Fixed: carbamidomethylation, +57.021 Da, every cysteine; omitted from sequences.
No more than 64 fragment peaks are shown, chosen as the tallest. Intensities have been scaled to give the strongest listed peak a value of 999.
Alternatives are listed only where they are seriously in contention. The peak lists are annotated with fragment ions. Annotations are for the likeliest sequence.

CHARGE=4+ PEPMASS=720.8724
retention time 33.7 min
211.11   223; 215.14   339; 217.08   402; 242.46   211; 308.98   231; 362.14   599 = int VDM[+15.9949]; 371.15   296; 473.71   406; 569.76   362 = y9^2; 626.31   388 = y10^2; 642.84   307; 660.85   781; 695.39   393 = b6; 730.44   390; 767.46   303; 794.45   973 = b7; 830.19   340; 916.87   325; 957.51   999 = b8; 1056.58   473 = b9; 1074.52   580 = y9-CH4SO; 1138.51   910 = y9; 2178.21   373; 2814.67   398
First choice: QERPLAVYVVDM[+15.9949]VLLPEEM[+15.9949]FGERK - 0.90
Modified residues: oxidation on M12 and oxidation on M19
Chemical formula: C128H206N32O39S2
Calculated monoisotopic mass: 2879.4561 Da
Intensity explained: 52%
Backbone bonds with an ion: 6 of 23
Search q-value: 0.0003
Neutral mass: 2879.460 Da

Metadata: Conditions of this sample: organism: Arabidopsis thaliana; strain: Columbia; material: native 2D gel piece of submerged culture medium; genotype: wild type; medium: B5 liquid medium with 1% sucrose; extract: in-gel Lys-C/trypsin digest; in-gel activity: highest active spot. Enzyme: trypsin. Run on Q Exactive, fragmented with HCD.